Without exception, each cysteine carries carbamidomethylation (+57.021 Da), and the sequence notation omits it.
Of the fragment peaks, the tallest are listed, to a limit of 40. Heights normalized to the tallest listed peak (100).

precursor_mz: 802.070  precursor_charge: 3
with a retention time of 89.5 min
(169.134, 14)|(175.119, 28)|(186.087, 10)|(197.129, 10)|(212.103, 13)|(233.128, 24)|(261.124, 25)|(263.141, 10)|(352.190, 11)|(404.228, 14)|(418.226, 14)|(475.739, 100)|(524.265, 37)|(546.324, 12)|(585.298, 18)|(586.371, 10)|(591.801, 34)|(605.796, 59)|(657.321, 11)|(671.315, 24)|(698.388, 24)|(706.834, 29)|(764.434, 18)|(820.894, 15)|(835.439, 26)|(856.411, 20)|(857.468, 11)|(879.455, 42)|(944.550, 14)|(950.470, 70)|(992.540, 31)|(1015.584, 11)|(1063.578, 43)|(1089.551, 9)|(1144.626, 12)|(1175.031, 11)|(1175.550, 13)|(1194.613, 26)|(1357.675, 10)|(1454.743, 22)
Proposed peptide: IARDELHDPYMAIDAFTNALK (prob. 0.99)
Chemical formula: C107H166N28O33S | Monoisotopic mass: 2403.1893 Da | Explained intensity: 75% | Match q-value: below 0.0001 | Protein: Adventurous gliding motility protein AgmK (agmK, Q1D2V1) | Protein's organism: Myxococcus xanthus | Measured neutral mass: 2403.188 Da | Residues the ladder does not order: I1-E5, T17-K21
Matched peaks: 186.09 internal NA; 233.13 internal PY-CO; 261.12 internal PY; 418.23 b7 2+; 475.74 b8 2+; 524.27 b9 2+; 546.32 y5; 585.30 b5; 605.80 b10 2+; 671.32 b11 2+; 698.39 b6; 706.83 b12 2+; 764.43 y7; 820.89 b14 2+; 835.44 b7; 856.41 b15 2+; 879.46 y8; 950.47 b8; 992.54 y9; 1063.58 y10; 1194.61 y11; 1357.68 y12; 1454.74 y13

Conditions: The origin of the sample is Myxococcus xanthus DK 1622. The sample: strain: DK1622 derivative. Proteins were digested with trypsin. Spectrometer: Q Exactive.